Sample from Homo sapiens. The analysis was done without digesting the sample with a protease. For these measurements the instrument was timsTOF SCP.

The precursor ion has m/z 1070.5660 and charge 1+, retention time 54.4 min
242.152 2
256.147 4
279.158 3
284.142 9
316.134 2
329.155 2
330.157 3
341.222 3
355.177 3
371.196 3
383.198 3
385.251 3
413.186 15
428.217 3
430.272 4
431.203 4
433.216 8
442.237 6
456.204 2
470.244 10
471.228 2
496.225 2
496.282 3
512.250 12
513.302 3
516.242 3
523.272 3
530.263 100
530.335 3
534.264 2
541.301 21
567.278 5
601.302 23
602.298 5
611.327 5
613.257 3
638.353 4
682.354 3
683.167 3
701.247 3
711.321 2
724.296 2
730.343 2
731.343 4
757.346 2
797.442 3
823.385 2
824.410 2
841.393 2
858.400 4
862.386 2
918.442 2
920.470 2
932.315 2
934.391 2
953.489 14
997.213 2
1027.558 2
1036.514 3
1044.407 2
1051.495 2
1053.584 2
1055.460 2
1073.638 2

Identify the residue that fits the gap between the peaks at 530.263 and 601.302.
Taking the difference yields 71.039, in agreement with alanine (A), residue mass 71.037.

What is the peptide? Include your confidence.
VLQEAPWEV
Match confidence: near certain, 99%

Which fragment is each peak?
433.22 y3 +WEV | 530.26 y4 +P | 601.30 y5 +A | 730.34 y6 +E | 858.40 y7 +Q | 341.22 b3 +VLQ | 541.30 b5 +EA | 638.35 b6 +P | 953.49 b8 +WE | 512.25 y4-H2O | 513.30 a5 | 242.15 internal LQ | 256.15 internal PW-CO | 284.14 internal PW | 316.13 internal WE | 355.18 internal APW | 371.20 internal LQE | 413.19 internal PWE | 442.24 internal LQEA | 602.30 y5 13C

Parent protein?
Epidermal growth factor receptor kinase substrate 8-like protein 2 (EPS8L2, Q9H6S3), residues 429 to 437.

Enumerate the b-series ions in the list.
b3, b5, b6 and b8.

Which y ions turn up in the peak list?
y3, y4, y5, y6 and y7.